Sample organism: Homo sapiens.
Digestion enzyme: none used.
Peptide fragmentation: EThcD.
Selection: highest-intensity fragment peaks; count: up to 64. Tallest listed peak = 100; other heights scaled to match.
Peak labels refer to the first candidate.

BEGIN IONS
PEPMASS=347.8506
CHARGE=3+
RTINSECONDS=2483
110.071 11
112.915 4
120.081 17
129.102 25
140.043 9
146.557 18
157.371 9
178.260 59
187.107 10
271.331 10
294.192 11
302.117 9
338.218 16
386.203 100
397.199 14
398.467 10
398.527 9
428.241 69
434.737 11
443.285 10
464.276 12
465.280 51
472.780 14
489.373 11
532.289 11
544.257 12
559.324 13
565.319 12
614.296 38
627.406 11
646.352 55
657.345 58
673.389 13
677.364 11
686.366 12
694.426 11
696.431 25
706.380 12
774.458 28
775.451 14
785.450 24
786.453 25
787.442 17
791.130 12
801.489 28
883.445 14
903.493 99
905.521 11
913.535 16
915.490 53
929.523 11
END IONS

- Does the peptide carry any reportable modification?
  Yes, modified as follows: cyclisation to pyroglutamate on the N-terminus.

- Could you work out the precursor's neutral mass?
  Evaluating 3 × (m/z − 1.00728) gives 1040.530 Da.

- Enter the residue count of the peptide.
  A total of 8 residues.

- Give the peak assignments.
  397.20 [z3 +KEH]; 544.26 [z4 +F]; 657.35 [z5 +L]; 785.45 [z6 +K]; 386.20 [c3 +[Gln->pyro-Glu]-QEK]; 646.35 [c5 +LF]; 774.46 [c6 +K]; 903.49 [c7 +E]; 786.45 [z6+H]; 915.49 [z7+H]; 434.74 [b7-H2O^2]; 110.07 [H immonium]; 120.08 [F immonium]

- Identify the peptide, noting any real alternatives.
  - [Gln->pyro-Glu]-QEKLFKEH [0.99]

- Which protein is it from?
  Histone-lysine N-methyltransferase KMT5B (KMT5B, Q4FZB7), residues 174 to 181.

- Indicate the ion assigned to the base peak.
  That's c3 at m/z 386.203, in other words the first 3 residues (QEK), charge 1+.